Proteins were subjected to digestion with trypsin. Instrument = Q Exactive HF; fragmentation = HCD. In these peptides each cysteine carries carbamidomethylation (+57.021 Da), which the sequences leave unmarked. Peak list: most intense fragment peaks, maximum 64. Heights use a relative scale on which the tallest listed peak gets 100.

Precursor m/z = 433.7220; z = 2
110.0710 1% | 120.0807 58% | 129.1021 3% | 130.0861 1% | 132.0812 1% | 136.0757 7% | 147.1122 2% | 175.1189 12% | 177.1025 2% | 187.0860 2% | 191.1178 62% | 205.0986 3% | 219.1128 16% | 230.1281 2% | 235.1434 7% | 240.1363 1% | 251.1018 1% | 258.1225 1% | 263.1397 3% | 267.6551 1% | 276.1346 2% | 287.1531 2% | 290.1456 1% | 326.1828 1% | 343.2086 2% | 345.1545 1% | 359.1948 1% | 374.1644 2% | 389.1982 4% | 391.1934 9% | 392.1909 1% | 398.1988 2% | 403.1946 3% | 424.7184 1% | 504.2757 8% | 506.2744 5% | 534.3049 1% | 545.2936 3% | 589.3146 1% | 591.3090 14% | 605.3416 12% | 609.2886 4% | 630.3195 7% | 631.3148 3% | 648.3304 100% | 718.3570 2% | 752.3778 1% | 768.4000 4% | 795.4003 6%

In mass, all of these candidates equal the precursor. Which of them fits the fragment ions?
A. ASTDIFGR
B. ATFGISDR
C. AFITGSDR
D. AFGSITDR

Choice D, AFGSITDR.

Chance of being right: 99%
Fragment ions: y1 at 175.1189 | y2 at 290.1456 | y3 at 391.1934 | y4 at 504.2757 | y5 at 591.3090 | y6 at 648.3304 | y7 at 795.4003 | y7++ at 398.1988 | b2 at 219.1128 | b3 at 276.1346 | y3-NH3 at 374.1644 | y5-H2O++ at 287.1531 | y6-H2O at 630.3195 | y7-H2O++ at 389.1982 | b3-H2O at 258.1225 | b4-H2O at 345.1545 | a2 at 191.1178 | precursor-H2O++ at 424.7184 | int FG-CO at 177.1025 | int FG at 205.0986 | int GSIT at 359.1948 | imm(F) at 120.0807